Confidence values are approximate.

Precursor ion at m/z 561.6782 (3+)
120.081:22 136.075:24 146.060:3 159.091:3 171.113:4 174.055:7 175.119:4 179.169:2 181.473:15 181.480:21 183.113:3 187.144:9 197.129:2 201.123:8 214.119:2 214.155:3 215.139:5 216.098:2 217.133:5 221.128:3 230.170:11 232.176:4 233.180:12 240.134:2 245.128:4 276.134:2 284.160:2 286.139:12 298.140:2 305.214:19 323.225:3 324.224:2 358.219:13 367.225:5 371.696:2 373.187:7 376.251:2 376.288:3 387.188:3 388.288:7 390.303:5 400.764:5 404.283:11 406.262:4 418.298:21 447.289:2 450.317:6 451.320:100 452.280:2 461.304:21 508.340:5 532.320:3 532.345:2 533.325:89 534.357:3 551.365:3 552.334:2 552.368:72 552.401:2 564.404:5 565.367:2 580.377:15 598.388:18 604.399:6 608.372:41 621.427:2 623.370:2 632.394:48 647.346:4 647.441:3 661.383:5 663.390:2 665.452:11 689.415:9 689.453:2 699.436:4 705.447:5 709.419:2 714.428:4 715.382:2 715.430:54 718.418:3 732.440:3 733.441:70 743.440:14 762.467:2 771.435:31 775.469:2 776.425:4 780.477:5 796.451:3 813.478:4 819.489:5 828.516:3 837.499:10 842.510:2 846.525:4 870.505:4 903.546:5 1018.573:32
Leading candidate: [TMTpro]-LDVTLGDLTK[TMTpro] (near certain)
PTMs: a TMTpro tag on the N-terminus and a TMTpro tag on K10; Molecular formula: C63[13C]14H133N13[15N]4O23; Precursor error: +1.0 ppm; Backbone bonds with an ion: 9 of 9; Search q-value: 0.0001; Measured neutral mass: 1682.013 Da; Order not shown by the fragments: none
Assigned peaks: y(1) 451.320; y(2) 552.368; y(3) 665.452; y(4) 780.477; y(5) 837.499; b(1) 418.298; b(2) 533.325; b(3) 632.394; b(4) 733.441; b(5) 846.525; b(6) 903.546; b(7) 1018.573; y(2)-H2O 534.357; y(3)-H2O 647.441; y(3)-H2O++ 324.224; y(4)-H2O 762.467; y(5)-H2O 819.489; b(4)-H2O 715.430; b(5)-H2O 828.516; a(1) 390.303; a(3) 604.399; a(4) 705.447; int. LG 171.113; int. VT-H2O 183.113; int. TL-CO 187.144; int. TL-H2O 197.129; int. VT 201.123; int. TL 215.139; int. LGD 286.139; int. TLGD 387.188; whole tag 305.214

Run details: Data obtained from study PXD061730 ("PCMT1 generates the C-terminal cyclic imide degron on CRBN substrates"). The study covers Homo sapiens and Mus musculus. The sample: run type: fraction series; material: hippocampus; tmt channels: wild type and Crbn knockout mice (4 each); fraction: 14. Protein digestion was performed with trypsin. Spectra from Orbitrap Eclipse, fragmentation method HCD.